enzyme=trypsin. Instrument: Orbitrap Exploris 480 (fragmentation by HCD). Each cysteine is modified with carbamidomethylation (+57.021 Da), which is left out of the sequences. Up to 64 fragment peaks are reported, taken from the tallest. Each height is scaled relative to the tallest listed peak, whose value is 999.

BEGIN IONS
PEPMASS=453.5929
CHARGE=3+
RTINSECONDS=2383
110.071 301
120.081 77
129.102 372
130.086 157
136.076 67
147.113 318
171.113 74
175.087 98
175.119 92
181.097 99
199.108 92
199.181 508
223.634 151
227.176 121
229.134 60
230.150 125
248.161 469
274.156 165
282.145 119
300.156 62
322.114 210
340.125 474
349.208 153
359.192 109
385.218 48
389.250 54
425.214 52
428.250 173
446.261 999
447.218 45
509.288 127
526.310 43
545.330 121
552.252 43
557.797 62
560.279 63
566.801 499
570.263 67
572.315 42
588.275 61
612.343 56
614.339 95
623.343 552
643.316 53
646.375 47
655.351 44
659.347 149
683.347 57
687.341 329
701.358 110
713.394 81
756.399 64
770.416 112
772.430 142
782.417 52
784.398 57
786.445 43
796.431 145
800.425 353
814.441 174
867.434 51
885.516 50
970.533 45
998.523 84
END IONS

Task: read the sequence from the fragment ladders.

The neutral mass of the precursor (m/z 453.5929, 3+) is 1357.757 Da.

y-ion series, C-terminus onward, starting at 19.018 (water plus a proton):
y1 147.113: +128.095 = K
y2 248.161: +101.048 = T
y3 349.208: +101.047 = T
y4 446.261: +97.053 = P
y5 545.330: +99.069 = V
y6 646.375: +101.045 = T
MH+ exceeds the last y ion by 712.39, corresponding to a stretch that the mass alone does not identify

In the b series, reading runs from the N-terminus and begins at a proton (1.007):
b2 227.176: +226.169 = possibly L/I + L/I
b? 612.343: +385.167 = a stretch that the mass alone does not identify
b? 713.394: +101.051 = T
b? 814.441: +101.047 = T

That gives [gap 226.169][gap 385.167]TTVPTTK; these steps do not settle the rest.

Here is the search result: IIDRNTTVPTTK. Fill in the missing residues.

226.169 = II (calculated 226.168)
385.167 = DRN (calculated 385.171)
The whole peptide comes to 1357.757 Da, against 1357.757 measured.

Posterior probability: 0.99
Peak assignments:
129.102  y1-H2O
130.086  y1-NH3
147.113  y1
171.113  int PT-CO
181.097  int PT-H2O
199.108  int PT
199.181  a2
223.634  y4^2
227.176  b2
230.150  y2-H2O
248.161  y2
282.145  int PTT-H2O
300.156  int PTT
349.208  y3
385.218  int IDR
428.250  y4-H2O
446.261  y4
509.288  y9^2
545.330  y5
557.797  y10-H2O^2
566.801  y10^2
612.343  b5
614.339  y11-H2O^2
623.343  y11^2
646.375  y6
713.394  b6
786.445  a7
796.431  b7-H2O
814.441  b7